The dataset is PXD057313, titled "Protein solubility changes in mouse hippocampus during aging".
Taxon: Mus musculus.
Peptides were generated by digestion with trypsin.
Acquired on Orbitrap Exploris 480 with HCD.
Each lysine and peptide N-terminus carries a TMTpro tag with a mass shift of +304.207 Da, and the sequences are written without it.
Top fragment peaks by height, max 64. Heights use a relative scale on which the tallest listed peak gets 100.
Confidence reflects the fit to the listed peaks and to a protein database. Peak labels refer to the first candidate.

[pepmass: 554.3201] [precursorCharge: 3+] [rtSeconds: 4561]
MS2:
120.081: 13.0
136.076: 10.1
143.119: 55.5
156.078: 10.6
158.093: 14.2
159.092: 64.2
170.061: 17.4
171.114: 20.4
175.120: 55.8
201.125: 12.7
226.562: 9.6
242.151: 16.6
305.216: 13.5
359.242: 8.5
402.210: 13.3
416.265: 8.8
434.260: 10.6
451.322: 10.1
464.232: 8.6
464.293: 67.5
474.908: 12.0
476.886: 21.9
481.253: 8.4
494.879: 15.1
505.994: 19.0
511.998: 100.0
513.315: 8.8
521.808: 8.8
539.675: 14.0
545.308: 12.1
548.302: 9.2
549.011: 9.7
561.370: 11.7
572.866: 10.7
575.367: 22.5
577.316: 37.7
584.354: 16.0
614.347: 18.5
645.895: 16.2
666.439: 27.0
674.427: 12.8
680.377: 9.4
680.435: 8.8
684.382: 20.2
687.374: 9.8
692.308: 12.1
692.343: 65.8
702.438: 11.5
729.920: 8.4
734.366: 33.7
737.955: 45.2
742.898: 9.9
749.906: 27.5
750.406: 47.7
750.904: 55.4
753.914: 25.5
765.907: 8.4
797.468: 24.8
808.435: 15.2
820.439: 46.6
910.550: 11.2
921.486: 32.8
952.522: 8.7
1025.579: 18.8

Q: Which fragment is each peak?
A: y1 +R (175.120); y3 +QI (416.265); y4 +E (545.308); y7(2+) +IIR (464.293); y8(2+) +D (521.808); y10(2+) +NA (614.347); b1 +E (434.260); b2 +N (548.302); b4 +AD (734.366); b9(2+) (687.374); y1-NH3 (158.093); y5-NH3 (684.382); y6-NH3 (797.468); y7-NH3 (910.550); y8-NH3 (1025.579); intact tag (305.216)

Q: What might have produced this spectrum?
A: ENADIIREQIR
Assignment confidence: near certain, 99%

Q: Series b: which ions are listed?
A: b1, b2, b4 and b9.

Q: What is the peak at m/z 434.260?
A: The ion b1 gives the peak at m/z 434.260; it corresponds to the first residue (E), charge 1+.